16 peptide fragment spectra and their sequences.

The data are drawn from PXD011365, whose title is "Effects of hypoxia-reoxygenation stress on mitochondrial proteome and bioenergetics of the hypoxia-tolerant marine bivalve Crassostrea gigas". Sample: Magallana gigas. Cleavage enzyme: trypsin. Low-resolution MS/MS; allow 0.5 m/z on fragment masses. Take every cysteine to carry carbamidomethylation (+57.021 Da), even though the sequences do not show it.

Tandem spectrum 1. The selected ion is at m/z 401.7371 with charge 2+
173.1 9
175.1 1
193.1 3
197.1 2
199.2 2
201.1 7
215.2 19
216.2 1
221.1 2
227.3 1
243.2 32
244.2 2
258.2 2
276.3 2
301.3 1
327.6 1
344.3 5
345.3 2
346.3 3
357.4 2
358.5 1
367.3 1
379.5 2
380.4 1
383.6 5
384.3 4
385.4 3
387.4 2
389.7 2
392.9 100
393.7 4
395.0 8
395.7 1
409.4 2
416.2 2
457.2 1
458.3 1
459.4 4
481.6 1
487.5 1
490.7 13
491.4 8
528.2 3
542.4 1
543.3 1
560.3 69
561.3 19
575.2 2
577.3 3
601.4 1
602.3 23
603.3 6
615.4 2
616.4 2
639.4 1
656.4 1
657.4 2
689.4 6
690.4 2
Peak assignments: a2 at 215.2; b2 at 243.2; b3 at 344.3; y3 at 346.3; parent-H2O++ at 392.9; y4 at 459.4; b5 at 528.2; y5 at 560.3; y5 iso1 at 561.3; y6 at 689.4; y6 iso1 at 690.4
Putative IDs:
1) LETLAQK, probability 0.98
Calculated mass: 801.4596 Da; Error: +0.0 ppm

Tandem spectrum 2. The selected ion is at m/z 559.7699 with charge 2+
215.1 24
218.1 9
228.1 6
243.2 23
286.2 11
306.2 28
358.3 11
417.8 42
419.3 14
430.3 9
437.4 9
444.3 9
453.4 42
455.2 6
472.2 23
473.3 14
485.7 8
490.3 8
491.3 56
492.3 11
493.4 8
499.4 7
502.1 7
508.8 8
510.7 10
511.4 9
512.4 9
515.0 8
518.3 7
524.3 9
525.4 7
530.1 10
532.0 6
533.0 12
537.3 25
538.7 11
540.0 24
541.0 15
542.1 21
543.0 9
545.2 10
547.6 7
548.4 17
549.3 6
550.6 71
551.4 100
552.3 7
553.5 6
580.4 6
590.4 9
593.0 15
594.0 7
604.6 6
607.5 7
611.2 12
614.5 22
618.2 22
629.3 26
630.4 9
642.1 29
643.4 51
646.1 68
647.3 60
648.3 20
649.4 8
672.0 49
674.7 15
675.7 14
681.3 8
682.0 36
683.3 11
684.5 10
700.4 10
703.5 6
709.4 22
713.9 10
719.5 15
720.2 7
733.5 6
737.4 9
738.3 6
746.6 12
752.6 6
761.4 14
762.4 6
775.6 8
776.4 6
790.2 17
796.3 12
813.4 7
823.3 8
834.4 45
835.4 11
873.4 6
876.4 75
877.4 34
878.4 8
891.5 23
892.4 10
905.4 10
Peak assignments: a2 at 215.1; b2 at 243.2; y2 at 306.2; b3 at 358.3; y3 at 419.3; b4-NH3 at 455.2; b4 at 472.2; parent-H2O++ at 550.6; y5 at 647.3; y5 iso1 at 648.3; b6-NH3 at 683.3; y6 at 761.4; y6 iso1 at 762.4; b7-NH3 at 796.3; b7 at 813.4; y7 at 876.4; y7 iso1 at 877.4
Putative IDs:
1) LEDNPMIMR, probability 0.99
Calculated mass: 1117.5260 Da; Error: -0.7 ppm

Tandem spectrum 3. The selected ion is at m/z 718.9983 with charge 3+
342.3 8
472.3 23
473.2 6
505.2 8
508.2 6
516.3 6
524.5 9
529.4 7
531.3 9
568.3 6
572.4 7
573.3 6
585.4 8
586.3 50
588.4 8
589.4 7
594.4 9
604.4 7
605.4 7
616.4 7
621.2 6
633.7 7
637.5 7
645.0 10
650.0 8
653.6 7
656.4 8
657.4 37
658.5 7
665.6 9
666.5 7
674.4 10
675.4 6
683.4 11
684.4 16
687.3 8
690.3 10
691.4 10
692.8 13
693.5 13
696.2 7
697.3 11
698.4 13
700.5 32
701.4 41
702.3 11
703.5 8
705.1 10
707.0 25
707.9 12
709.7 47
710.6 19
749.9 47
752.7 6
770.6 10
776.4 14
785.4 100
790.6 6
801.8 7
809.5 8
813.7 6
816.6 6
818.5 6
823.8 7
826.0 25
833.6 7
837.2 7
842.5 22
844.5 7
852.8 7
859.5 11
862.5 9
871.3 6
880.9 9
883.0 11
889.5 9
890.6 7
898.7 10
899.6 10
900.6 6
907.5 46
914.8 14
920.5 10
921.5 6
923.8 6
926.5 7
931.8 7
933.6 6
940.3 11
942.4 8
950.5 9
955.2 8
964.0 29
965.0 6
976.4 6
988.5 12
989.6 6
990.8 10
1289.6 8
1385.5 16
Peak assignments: b3 at 342.3; y4 at 472.3; y4 iso1 at 473.2; b4 at 505.2; y5-H2O at 568.3; y5 at 586.3; y6 at 657.4; y6 iso1 at 658.5; b12-H2O++ at 684.4; b12++ at 693.5; b13++ at 749.9; y7 at 770.6; b14-H2O++ at 776.4; b14++ at 785.4; y15++ at 826.0; b15++ at 842.5; y8 at 899.6; y8 iso1 at 900.6; y16++ at 907.5; b17++ at 926.5; y17++ at 964.0; b18++ at 990.8; b12 at 1385.5
Putative IDs:
1) DLLYSADDDFTELANPAER, probability 0.90
Calculated mass: 2153.9753 Da; Error: -1.0 ppm

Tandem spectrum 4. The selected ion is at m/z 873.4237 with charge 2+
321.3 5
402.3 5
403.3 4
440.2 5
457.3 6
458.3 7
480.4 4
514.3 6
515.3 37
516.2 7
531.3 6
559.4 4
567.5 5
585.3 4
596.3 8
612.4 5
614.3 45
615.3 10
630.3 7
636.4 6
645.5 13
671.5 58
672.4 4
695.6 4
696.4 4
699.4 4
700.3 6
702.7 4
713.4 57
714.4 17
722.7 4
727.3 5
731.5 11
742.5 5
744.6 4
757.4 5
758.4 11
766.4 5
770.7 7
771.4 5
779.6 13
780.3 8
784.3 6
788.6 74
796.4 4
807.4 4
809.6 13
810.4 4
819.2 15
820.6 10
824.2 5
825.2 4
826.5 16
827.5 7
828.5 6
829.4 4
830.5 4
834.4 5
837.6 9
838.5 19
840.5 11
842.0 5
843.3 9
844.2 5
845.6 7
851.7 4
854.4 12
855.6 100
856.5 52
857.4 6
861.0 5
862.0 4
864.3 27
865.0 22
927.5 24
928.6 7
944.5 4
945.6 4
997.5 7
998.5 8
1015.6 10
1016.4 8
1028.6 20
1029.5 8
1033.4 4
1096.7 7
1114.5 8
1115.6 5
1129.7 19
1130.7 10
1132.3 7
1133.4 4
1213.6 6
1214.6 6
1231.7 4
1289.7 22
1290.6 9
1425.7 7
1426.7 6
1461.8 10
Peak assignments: y3 at 321.3; b5 at 457.3; y4 at 458.3; y5 at 515.3; y5 iso1 at 516.2; y6-H2O at 596.3; y6 at 614.3; y6 iso1 at 615.3; y12++ at 645.5; b7-H2O at 700.3; y7 at 713.4; y7 iso1 at 714.4; y14++ at 731.5; y15-H2O++ at 779.6; y15++ at 788.6; y8 at 826.5; y8 iso1 at 827.5; parent-H2O++ at 864.3; y9 at 927.5; y9 iso1 at 928.6; y10 at 1028.6; y10 iso1 at 1029.5; b10 at 1033.4; b11-H2O at 1114.5; y11 at 1129.7; y11 iso1 at 1130.7; b12-H2O at 1213.6; b12 at 1231.7; y12 at 1289.7; y12 iso1 at 1290.6; b14 at 1425.7; b14 iso1 at 1426.7; y14 at 1461.8
Putative IDs:
1) AVNGDCTTTIVVGHSSK, probability 0.99
Calculated mass: 1744.8414 Da; Error: -4.9 ppm

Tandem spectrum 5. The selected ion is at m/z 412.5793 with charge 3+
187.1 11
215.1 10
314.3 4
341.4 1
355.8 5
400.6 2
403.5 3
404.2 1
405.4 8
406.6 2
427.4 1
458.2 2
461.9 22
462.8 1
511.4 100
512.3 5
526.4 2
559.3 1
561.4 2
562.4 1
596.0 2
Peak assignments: a2 at 187.1; b2 at 215.1; b3 at 314.3; y7++ at 355.8; y8++ at 405.4; y9++ at 461.9; y10++ at 511.4; b5 at 526.4
Putative IDs:
1) TLVLVGANHVGR, probability 0.90
Calculated mass: 1234.7146 Da; Error: +1.2 ppm

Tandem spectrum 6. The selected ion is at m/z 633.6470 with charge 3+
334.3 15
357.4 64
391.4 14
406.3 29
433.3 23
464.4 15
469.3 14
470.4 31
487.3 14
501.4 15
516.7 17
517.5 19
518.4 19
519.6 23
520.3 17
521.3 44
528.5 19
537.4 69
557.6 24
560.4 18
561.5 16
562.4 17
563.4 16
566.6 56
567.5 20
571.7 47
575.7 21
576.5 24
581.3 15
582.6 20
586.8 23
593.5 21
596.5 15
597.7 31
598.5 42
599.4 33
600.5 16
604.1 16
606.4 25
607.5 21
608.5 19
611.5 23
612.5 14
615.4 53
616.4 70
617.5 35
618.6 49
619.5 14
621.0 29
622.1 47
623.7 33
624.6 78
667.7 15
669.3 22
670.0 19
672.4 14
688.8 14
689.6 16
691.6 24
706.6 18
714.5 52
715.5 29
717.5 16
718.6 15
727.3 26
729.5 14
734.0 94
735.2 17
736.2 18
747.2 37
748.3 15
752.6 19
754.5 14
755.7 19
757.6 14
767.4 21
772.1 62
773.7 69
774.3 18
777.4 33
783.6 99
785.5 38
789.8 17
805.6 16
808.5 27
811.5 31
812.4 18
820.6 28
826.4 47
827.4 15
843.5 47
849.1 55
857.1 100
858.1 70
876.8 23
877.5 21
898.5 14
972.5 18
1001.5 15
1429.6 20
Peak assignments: y3 at 357.4; b8++ at 464.4; y4 at 470.4; y9++ at 537.4; y10++ at 586.8; b10++ at 593.5; y5 at 599.4; y5 iso1 at 600.5; y6 at 714.5; b6 at 727.3; b13++ at 772.1; b7-H2O at 808.5; b14-H2O++ at 811.5; b14++ at 820.6; b7 at 826.4; b7 iso1 at 827.4; y7 at 843.5; y8 at 972.5; b12 at 1429.6
Putative IDs:
1) ALYDYTVTEEDELPLK, probability 0.99
Calculated mass: 1897.9197 Da; Error: -0.3 ppm

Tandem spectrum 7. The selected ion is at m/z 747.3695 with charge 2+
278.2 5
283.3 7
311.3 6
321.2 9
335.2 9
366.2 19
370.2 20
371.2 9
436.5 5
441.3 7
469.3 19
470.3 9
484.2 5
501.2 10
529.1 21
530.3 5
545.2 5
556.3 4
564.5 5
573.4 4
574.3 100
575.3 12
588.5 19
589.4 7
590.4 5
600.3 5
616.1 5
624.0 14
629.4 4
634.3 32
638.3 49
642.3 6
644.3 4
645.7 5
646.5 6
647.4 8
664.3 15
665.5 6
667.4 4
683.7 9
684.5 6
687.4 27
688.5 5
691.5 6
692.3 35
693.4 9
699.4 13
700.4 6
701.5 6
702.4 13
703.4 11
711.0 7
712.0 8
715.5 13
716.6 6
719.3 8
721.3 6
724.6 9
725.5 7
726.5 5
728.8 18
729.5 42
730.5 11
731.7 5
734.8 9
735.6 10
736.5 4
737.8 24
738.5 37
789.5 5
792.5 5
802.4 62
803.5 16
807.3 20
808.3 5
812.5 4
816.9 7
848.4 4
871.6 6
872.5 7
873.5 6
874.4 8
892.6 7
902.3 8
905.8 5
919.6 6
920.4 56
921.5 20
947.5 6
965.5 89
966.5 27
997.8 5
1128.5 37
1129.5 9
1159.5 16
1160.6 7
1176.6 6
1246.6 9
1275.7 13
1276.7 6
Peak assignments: y3 at 335.2; b3 at 366.2; a4 at 501.2; b4 at 529.1; b4 iso1 at 530.3; y6-H2O at 556.3; y6 at 574.3; y6 iso1 at 575.3; y11++ at 638.3; a5 at 664.3; y7 at 687.4; y7 iso1 at 688.5; b5 at 692.3; b5 iso1 at 693.4; y12++ at 712.0; parent-H2O++ at 738.5; y8 at 802.4; y8 iso1 at 803.5; b6 at 807.3; b6 iso1 at 808.3; b7 at 920.4; b7 iso1 at 921.5; y9-H2O at 947.5; y9 at 965.5; y9 iso1 at 966.5; y10 at 1128.5; y10 iso1 at 1129.5; b10 at 1159.5; b10 iso1 at 1160.6; b11 at 1246.6; y11 at 1275.7; y11 iso1 at 1276.7
Putative IDs:
1) AFFYYDIPAASTK, probability 0.99
Calculated mass: 1492.7238 Da; Error: +0.4 ppm

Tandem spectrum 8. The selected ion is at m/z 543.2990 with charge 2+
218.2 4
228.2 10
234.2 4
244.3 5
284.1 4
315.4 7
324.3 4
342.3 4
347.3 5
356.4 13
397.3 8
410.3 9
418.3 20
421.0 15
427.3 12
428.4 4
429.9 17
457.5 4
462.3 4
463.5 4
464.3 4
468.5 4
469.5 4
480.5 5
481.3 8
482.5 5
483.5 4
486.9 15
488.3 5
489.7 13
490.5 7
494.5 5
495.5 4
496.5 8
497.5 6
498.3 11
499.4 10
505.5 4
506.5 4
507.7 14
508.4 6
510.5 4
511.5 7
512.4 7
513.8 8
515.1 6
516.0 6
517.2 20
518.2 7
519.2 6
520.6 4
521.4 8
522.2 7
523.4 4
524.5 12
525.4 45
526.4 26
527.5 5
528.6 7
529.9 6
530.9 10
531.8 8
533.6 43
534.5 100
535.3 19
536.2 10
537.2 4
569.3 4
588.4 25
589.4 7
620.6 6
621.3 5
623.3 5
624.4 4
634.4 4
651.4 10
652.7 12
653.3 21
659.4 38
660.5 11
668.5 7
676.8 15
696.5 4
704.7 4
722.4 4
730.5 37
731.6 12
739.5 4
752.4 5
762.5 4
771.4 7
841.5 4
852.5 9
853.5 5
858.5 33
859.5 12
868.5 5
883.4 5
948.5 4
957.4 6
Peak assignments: y2 at 218.2; b2 at 228.2; y3 at 347.3; b3 at 356.4; b4-NH3 at 410.3; y4 at 418.3; b4 at 427.3; b4 iso1 at 428.4; y9++ at 429.9; b5-NH3 at 481.3; y10++ at 486.9; b5 at 498.3; parent-H2O++ at 534.5; b6 at 569.3; y6 at 588.4; y6 iso1 at 589.4; b7-NH3 at 651.4; y7 at 659.4; y7 iso1 at 660.5; b7 at 668.5; b8-NH3 at 722.4; y8 at 730.5; y8 iso1 at 731.6; b8 at 739.5; y9-NH3 at 841.5; y9 at 858.5; y9 iso1 at 859.5; b9 at 868.5
Putative IDs:
1) LNQAAAVAEAK, probability 0.99
Calculated mass: 1084.5877 Da; Error: -3.9 ppm

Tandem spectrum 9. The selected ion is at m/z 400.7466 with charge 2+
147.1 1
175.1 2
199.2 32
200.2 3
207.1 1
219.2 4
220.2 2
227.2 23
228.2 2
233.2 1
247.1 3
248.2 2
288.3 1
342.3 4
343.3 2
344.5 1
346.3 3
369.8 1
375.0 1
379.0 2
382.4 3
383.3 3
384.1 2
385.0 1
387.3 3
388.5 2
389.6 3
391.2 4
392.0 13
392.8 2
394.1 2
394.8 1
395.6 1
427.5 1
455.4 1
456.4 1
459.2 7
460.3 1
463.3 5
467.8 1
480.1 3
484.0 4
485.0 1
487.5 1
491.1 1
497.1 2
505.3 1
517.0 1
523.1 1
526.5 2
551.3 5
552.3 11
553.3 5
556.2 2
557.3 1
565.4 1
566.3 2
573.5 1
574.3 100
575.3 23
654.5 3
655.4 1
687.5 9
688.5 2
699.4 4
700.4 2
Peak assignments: a2 at 199.2; b2 at 227.2; b3 at 342.3; y3 at 346.3; parent-H2O++ at 392.0; y4 at 459.2; y4 iso1 at 460.3; y5 at 574.3; y5 iso1 at 575.3; b6 at 654.5; b6 iso1 at 655.4; y6 at 687.5; y6 iso1 at 688.5
Putative IDs:
1) LLDLAQK, probability 0.98
Calculated mass: 799.4804 Da; Error: -2.1 ppm

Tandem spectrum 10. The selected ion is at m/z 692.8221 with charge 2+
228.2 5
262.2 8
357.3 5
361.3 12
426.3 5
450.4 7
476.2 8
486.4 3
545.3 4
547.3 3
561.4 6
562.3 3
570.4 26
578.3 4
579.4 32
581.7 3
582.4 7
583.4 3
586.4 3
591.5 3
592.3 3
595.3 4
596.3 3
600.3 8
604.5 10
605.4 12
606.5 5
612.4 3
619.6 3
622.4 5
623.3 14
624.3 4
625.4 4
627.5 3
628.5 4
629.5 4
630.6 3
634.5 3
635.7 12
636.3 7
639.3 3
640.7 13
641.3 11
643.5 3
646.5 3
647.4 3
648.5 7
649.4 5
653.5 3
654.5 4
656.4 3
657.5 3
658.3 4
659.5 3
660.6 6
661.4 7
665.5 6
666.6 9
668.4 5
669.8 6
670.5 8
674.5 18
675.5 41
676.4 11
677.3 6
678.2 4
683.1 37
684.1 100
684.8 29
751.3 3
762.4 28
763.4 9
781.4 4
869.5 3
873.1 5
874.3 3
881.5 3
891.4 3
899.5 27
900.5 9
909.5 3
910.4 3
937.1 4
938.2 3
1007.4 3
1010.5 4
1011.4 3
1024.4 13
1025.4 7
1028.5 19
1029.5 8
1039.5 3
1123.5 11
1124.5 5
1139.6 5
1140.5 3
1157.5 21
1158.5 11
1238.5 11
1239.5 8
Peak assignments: b2 at 228.2; y2 at 262.2; b3 at 357.3; y3 at 361.3; y4 at 476.2; y10-H2O++ at 570.4; y10++ at 579.4; a5 at 595.3; b5 at 623.3; b5 iso1 at 624.3; y11++ at 635.7; parent-H2O++ at 684.1; y7 at 762.4; b7 at 781.4; b8-H2O at 891.4; y8 at 899.5; y8 iso1 at 900.5; b8 at 909.5; b9-NH3 at 1007.4; y9-H2O at 1010.5; b9 at 1024.4; b9 iso1 at 1025.4; y9 at 1028.5; y9 iso1 at 1029.5; b10 at 1123.5; b10 iso1 at 1124.5; y10-H2O at 1139.6; y10 at 1157.5; y10 iso1 at 1158.5; b11 at 1238.5; b11 iso1 at 1239.5
Putative IDs:
1) NIEEHASQDVDK, probability 0.99
Calculated mass: 1383.6266 Da; Error: +2.2 ppm

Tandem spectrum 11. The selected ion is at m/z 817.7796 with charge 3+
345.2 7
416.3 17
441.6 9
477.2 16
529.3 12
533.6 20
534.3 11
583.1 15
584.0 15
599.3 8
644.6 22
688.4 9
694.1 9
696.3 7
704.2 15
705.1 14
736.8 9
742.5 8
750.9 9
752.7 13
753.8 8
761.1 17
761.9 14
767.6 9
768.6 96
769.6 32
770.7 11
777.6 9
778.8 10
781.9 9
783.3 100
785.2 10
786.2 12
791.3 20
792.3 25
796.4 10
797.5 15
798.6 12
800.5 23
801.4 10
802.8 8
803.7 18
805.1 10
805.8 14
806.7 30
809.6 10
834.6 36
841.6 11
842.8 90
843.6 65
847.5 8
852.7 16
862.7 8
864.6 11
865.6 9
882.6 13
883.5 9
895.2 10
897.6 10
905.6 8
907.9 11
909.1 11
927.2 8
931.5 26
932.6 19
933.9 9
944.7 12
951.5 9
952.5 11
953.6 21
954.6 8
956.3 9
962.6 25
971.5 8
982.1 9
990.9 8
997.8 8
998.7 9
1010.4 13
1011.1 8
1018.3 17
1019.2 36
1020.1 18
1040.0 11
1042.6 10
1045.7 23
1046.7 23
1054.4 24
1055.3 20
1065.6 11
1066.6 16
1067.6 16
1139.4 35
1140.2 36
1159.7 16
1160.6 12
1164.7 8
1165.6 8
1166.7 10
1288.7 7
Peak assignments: y3 at 345.2; y4 at 416.3; b8++ at 441.6; y5 at 529.3; b10++ at 533.6; b11++ at 583.1; y12++ at 644.6; y13++ at 694.1; b13++ at 704.2; b14++ at 761.1; y8 at 768.6; y8 iso1 at 769.6; y15++ at 786.2; b15++ at 842.8; y17++ at 909.1; y9 at 931.5; y9 iso1 at 932.6; b9 at 952.5; y10 at 1045.7; b20++ at 1054.4; b10 at 1065.6; b22++ at 1139.4; y11 at 1159.7; y11 iso1 at 1160.6; b11 at 1164.7
Putative IDs:
1) HVNNGLFVALVQNNYPAALAGLR, probability 0.99
Calculated mass: 2450.3183 Da; Error: -0.5 ppm

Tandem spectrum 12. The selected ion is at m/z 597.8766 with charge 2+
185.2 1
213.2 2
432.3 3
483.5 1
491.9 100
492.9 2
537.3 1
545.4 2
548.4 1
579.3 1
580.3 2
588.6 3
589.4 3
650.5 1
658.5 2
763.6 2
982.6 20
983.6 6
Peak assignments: a2 at 185.2; b2 at 213.2; y4 at 432.3; y9++ at 491.9; b5 at 537.3; b6 at 650.5; b7 at 763.6; y9 at 982.6; y9 iso1 at 983.6
Putative IDs:
1) VLPNLILGVEK, probability 0.99
Calculated mass: 1193.7384 Da; Error: +0.2 ppm

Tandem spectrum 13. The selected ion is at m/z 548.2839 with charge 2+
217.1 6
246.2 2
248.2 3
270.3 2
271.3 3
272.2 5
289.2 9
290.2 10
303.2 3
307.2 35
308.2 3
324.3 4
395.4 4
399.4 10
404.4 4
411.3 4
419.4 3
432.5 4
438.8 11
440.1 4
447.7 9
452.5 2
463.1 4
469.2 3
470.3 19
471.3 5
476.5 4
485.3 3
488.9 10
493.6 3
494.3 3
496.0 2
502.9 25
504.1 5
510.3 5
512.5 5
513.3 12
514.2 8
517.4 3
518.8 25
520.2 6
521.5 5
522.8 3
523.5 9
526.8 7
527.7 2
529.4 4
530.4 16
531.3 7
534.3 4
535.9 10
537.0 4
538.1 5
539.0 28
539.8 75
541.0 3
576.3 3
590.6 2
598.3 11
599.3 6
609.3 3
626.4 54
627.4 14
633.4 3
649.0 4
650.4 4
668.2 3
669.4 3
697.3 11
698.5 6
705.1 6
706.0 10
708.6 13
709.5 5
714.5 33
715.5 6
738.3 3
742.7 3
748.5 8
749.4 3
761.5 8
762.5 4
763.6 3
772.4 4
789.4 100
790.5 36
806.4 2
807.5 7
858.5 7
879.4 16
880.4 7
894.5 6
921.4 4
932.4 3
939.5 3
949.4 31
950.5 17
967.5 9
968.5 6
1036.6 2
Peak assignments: b2 at 270.3; y2-H2O at 289.2; y2-NH3 at 290.2; y2 at 307.2; b3 at 399.4; y3 at 470.3; y3 iso1 at 471.3; b4 at 513.3; a5 at 598.3; b5-NH3 at 609.3; b5 at 626.4; b5 iso1 at 627.4; y5 at 697.3; y5 iso1 at 698.5; b6-NH3 at 772.4; b6 at 789.4; b6 iso1 at 790.5; b7-NH3 at 932.4; y7 at 939.5; b7 at 949.4; b7 iso1 at 950.5
Putative IDs:
1) RLENIYCK, probability 0.99
Calculated mass: 1094.5543 Da; Error: -0.9 ppm

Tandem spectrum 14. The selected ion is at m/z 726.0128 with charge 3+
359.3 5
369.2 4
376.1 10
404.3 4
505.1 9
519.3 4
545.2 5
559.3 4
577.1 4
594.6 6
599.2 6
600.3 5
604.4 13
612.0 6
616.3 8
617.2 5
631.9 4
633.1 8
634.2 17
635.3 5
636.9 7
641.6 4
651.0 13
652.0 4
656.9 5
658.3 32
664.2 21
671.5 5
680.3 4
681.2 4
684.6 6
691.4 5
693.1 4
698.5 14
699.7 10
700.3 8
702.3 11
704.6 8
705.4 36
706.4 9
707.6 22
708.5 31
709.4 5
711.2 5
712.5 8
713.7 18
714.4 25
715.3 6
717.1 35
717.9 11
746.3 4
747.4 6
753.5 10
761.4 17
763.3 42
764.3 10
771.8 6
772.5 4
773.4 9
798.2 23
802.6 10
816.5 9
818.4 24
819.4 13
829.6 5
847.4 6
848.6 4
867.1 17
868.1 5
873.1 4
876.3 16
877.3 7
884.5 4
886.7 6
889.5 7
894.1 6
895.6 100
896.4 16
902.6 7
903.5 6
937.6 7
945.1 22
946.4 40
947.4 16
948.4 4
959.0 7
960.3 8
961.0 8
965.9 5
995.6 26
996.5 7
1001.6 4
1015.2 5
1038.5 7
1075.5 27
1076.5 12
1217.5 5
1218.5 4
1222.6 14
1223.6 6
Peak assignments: y4 at 519.3; y9++ at 559.3; y5-H2O at 616.3; y5 at 634.2; y5 iso1 at 635.3; b12++ at 651.0; y17+++ at 664.2; y11++ at 680.3; b13-H2O++ at 698.5; b7 at 702.3; b13++ at 707.6; y6 at 763.3; y6 iso1 at 764.3; y13++ at 802.6; y14++ at 867.1; y7 at 876.3; y7 iso1 at 877.3; y15++ at 895.6; y16++ at 945.1; y17++ at 995.6
Putative IDs:
1) GETVGEEDIEKIIEDESQR, probability 0.99
Calculated mass: 2175.0179 Da; Error: -0.6 ppm

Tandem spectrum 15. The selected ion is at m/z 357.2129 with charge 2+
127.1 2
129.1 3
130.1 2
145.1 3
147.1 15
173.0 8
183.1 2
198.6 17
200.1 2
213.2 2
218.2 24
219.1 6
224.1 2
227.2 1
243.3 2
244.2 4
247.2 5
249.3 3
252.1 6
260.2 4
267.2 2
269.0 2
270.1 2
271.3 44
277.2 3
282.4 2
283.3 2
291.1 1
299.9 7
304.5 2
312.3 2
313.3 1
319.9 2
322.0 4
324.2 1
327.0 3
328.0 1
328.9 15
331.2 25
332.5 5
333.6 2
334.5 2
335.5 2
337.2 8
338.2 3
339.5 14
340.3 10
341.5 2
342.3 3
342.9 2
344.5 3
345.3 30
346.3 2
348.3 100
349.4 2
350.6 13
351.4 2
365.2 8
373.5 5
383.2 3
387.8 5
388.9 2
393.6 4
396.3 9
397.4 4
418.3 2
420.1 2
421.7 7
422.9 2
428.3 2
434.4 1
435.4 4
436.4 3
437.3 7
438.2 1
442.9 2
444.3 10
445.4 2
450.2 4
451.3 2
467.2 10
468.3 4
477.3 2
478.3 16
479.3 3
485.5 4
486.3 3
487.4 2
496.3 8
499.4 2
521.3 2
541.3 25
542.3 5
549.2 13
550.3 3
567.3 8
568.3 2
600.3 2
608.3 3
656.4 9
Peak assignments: y1-H2O at 129.1; a2 at 145.1; y1 at 147.1; b2 at 173.0; y2 at 218.2; b3-H2O at 252.1; b3 at 270.1; y5++ at 271.3; y3 at 331.2; parent-H2O++ at 348.3; b4-H2O at 365.2; b4 at 383.2; y4 at 444.3; y4 iso1 at 445.4; b5-H2O at 478.3; b5-H2O iso1 at 479.3; b5 at 496.3; y5 at 541.3; y5 iso1 at 542.3; b6-H2O at 549.2; b6-H2O iso1 at 550.3; b6 at 567.3; b6 iso1 at 568.3
Putative IDs:
1) DGPLLAK, probability 0.99
Calculated mass: 712.4119 Da; Error: -1.0 ppm

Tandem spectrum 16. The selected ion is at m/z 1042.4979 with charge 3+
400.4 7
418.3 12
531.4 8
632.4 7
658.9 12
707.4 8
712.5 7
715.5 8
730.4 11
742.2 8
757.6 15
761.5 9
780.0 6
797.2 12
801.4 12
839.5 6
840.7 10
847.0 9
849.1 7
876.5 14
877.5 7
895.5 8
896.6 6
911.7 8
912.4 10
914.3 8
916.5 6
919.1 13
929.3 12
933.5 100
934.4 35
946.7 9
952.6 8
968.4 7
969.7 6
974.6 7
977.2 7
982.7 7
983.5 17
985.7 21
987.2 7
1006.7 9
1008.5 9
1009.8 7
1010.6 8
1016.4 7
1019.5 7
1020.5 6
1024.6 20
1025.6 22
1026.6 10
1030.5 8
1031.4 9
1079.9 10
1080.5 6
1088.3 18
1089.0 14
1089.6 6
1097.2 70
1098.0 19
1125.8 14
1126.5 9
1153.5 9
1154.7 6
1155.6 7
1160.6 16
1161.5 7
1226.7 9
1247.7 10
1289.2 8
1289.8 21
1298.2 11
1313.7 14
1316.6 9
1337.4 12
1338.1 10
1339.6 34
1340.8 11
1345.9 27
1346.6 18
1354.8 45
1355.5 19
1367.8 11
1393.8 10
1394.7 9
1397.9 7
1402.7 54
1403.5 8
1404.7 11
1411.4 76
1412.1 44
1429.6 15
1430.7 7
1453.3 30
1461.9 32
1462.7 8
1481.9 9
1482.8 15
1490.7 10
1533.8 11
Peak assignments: y4-H2O at 400.4; y4 at 418.3; y5 at 531.4; y6 at 632.4; b12++ at 658.9; b7 at 712.5; b13++ at 715.5; y7 at 761.5; b14++ at 797.2; y15++ at 849.1; y8 at 876.5; y8 iso1 at 877.5; y9-NH3 at 916.5; b16++ at 919.1; y9 at 933.5; y9 iso1 at 934.4; b17-H2O++ at 974.6; b17++ at 983.5; y17++ at 987.2; b10-NH3 at 1008.5; b10 at 1025.6; b10 iso1 at 1026.6; b19++ at 1097.2; b20++ at 1125.8; b11 at 1153.5; y11 at 1160.6; y11 iso1 at 1161.5; b22++ at 1247.7; b23-H2O++ at 1289.2; y12 at 1289.8; b23++ at 1298.2; b12 at 1316.6; b24++ at 1354.8; y13 at 1404.7; b25++ at 1411.4; b13 at 1429.6; b13 iso1 at 1430.7; b26++ at 1461.9; b27++ at 1490.7; y14 at 1533.8
Putative IDs:
1) GVDGFHVQNAQYLYEDENLGDETLITGK, probability 0.99
Calculated mass: 3124.4625 Da; Error: +3.0 ppm